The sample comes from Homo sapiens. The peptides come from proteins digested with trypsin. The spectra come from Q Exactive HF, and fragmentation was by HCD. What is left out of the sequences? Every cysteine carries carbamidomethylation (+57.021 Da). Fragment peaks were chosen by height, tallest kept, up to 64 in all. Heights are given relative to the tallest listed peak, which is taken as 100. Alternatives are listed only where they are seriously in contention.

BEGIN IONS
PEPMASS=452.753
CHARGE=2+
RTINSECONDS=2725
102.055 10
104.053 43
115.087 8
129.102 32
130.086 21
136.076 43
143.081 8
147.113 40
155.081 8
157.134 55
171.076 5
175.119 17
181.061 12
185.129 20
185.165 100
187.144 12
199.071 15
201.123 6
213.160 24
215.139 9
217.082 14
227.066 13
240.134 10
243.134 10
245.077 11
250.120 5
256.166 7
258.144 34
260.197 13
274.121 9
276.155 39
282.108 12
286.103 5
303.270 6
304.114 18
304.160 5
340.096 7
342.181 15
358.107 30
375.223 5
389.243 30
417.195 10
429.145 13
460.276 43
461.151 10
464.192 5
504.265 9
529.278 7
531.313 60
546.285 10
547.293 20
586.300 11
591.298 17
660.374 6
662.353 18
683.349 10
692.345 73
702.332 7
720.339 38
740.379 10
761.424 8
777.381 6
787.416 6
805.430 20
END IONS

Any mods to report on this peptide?
No, none.

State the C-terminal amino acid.
Lysine (K).

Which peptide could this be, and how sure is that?
VLTSDIEK
Confidence: 99%
Not ruled out: none in contention

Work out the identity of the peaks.
m/z 102.055: imm(E)
m/z 129.102: y1-H2O
m/z 130.086: y1-NH3
m/z 147.113: y1
m/z 185.165: a2
m/z 213.160: b2
m/z 258.144: y2-H2O
m/z 276.155: y2
m/z 286.103: internal TSD-H2O
m/z 304.114: internal TSD
m/z 389.243: y3
m/z 417.195: internal LTSD
m/z 504.265: y4
m/z 591.298: y5
m/z 692.345: y6
m/z 740.379: b7-H2O
m/z 787.416: y7-H2O
m/z 805.430: y7
Likely also present: EDMAALEK (2+, m/z 453.72): b2 245.077, y4 460.276, y5 531.313, y6 662.353, y7 777.381